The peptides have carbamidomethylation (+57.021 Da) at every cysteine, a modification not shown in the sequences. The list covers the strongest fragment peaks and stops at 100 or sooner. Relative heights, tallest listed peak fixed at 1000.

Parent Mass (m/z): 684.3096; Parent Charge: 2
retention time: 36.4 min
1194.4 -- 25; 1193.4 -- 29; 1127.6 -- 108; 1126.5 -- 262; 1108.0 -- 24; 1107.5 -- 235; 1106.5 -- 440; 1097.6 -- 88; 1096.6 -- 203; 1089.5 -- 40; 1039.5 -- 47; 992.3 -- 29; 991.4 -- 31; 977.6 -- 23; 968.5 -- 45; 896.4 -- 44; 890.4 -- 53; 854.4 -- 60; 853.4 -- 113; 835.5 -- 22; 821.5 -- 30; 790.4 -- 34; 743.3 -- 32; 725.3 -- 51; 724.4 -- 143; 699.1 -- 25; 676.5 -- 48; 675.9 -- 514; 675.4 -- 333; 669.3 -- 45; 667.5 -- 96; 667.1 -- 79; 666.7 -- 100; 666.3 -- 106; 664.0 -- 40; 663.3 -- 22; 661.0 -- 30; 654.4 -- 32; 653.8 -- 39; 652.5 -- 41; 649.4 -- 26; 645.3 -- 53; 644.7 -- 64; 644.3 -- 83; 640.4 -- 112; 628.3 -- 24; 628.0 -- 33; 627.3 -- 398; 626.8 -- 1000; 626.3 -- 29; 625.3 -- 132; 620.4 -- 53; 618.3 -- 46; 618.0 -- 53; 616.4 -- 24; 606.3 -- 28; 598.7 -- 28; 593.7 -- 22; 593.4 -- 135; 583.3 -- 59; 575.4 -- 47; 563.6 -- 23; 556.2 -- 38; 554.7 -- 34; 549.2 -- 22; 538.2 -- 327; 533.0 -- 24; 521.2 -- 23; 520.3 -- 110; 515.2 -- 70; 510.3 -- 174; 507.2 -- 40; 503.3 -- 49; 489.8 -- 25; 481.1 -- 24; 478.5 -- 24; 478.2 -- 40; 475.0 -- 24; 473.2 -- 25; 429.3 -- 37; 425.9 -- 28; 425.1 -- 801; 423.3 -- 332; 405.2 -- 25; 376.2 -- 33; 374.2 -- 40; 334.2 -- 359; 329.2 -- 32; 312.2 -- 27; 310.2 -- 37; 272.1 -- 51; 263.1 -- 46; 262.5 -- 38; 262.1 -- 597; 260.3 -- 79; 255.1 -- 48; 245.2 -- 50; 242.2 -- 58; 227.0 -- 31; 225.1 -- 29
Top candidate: DRGGEEVFSESR, probability 99%
Molecular formula: C55H86N18O23
Calculated mass: 1366.6113 Da
Organism: Prymnesium parvum
Order taken from the database: G4-E5
Labelled peaks: 262.1 y2, 478.2 y4, 625.3 y5, 724.4 y6, 853.4 y7, 1039.5 y9, 520.3 y9++, 1096.6 y10, 626.8 y11++, 272.1 b2, 329.2 b3, 515.2 b5, 644.3 b6, 743.3 b7, 890.4 b8, 977.6 b9, 1106.5 b10, 1193.4 b11, 245.2 y2-NH3, 374.2 y3-NH3, 835.5 y7-H2O, 255.1 b2-NH3, 312.2 b3-NH3, 1089.5 b10-NH3, 675.4 parent-H2O++, 854.4 y7 isotope, 1097.6 y10 isotope, 1107.5 b10 isotope, 1194.4 b11 isotope

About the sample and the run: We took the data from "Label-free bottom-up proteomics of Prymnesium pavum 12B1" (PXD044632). Species: Prymnesium parvum. The sample: strain: 12B1; material: lyophilized cell pellet; extract: tryptic peptides (urea/SDS lysate). Enzyme: trypsin. Mass spectrometer: Orbitrap Fusion. Fragmentation method: CID. Low-resolution MS/MS; allow 0.5 m/z on fragment masses.